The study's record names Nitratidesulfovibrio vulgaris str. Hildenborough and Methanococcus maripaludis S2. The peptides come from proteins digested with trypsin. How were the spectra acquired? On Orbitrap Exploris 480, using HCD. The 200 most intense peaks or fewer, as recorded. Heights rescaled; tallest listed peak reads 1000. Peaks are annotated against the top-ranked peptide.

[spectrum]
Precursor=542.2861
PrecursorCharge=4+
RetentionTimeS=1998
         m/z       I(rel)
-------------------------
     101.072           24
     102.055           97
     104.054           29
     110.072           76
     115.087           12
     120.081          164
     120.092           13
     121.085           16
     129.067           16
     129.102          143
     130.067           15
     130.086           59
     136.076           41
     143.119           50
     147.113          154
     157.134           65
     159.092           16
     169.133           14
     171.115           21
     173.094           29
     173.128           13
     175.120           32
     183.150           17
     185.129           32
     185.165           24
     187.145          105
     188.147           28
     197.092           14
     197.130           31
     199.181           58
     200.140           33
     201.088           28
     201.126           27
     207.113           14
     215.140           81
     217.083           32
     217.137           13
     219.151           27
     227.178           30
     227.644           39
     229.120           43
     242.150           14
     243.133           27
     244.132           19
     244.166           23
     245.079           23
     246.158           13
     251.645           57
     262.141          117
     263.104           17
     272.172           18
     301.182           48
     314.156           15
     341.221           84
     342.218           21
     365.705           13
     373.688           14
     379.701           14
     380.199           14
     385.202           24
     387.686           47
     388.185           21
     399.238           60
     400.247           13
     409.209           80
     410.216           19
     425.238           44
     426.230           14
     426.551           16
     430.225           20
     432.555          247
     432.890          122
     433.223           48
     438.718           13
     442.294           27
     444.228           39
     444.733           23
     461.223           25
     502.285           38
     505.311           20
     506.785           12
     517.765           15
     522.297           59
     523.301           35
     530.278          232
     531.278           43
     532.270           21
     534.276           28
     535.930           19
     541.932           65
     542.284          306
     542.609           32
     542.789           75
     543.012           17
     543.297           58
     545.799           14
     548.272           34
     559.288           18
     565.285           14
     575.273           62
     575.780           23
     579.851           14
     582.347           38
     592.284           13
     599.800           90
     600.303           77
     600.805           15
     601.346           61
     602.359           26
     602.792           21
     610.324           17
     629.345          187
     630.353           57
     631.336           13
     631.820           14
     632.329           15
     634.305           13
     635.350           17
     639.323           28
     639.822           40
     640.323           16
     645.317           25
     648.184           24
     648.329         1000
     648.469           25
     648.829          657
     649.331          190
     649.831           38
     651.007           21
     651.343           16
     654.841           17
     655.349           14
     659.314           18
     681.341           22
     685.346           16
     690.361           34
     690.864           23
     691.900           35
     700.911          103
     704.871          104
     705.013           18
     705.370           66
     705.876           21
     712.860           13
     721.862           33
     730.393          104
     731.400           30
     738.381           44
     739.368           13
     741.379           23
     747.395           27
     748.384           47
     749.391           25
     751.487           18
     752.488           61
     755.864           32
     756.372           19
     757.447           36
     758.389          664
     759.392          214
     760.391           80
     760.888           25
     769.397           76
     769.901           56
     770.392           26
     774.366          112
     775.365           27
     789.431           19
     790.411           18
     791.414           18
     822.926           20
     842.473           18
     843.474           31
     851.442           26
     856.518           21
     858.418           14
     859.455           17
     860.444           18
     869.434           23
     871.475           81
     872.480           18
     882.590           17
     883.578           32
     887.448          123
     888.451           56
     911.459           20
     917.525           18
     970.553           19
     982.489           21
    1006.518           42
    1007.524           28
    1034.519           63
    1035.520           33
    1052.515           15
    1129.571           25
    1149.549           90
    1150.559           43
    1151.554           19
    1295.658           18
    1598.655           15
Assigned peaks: y(1) (147.113); y(2) (262.141); y(3) (409.209); y(4) (522.297); y(6) (748.384); y(7) (911.459); y(8)²⁺ (534.276); y(9)²⁺ (599.800); y(10) (1295.658); y(10)²⁺ (648.329); y(10)³⁺ (432.555); y(11)²⁺ (704.871); y(12)²⁺ (769.397); b(3) (399.238); b(4) (530.278); b(5) (629.345); b(6) (758.389); b(6)²⁺ (379.701); b(7) (871.475); b(13)²⁺ (822.926); y(1)-H2O (129.102); y(1)-NH3 (130.086); y(2)-H2O (244.132); y(5)-NH3 (634.305); y(10)-H2O²⁺ (639.323); y(10)-NH3²⁺ (639.822); a(4) (502.285); a(6) (730.393); a(7) (843.474); precursor⁴⁺ (542.284); int. VE-CO (201.126); int. EL-CO (215.140); int. VE (229.120); int. EL (243.133); int. FD (263.104); int. PMR (385.202); int. PMRYP (645.317); int. PMRYPE (774.366); imm E (102.055); imm M (104.054); imm F (120.081); imm Y (136.076); imm F isotope (121.085); b(6)²⁺ isotope (380.199); y(3) isotope (410.216); y(10)³⁺ isotope (432.890); y(10)³⁺ 2nd isotope (433.223); y(4) isotope (523.301); b(4) isotope (531.278); y(9)²⁺ isotope (600.303); y(9)²⁺ 2nd isotope (600.805); b(5) isotope (630.353); y(10)-NH3²⁺ isotope (640.323); y(10)²⁺ isotope (648.829); y(10)²⁺ 2nd isotope (649.331); y(10)²⁺ 3rd isotope (649.831); y(11)²⁺ isotope (705.370); y(11)²⁺ 2nd isotope (705.876); a(6) isotope (731.400); y(6) isotope (749.391); b(6) isotope (759.392); b(6) 2nd isotope (760.391); y(12)²⁺ isotope (769.901); int. PMRYPE isotope (775.365); b(7) isotope (872.480)
Best match: IREMVELPMRYPELFDK
Confidence: near certain
Mods: none
Monoisotopic mass: 2165.1013 Da
Precursor mass error: +6.4 ppm
Matched intensity: 63%
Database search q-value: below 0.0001
From protein: CDC48 cell division cycle protein family member (MMP0176, Q6M0U2)
Protein positions: 189-205
Protein's organism: Methanococcus maripaludis
Neutral mass: 2165.115 Da
Residues whose order the peaks leave open: I1-E3, P12-E13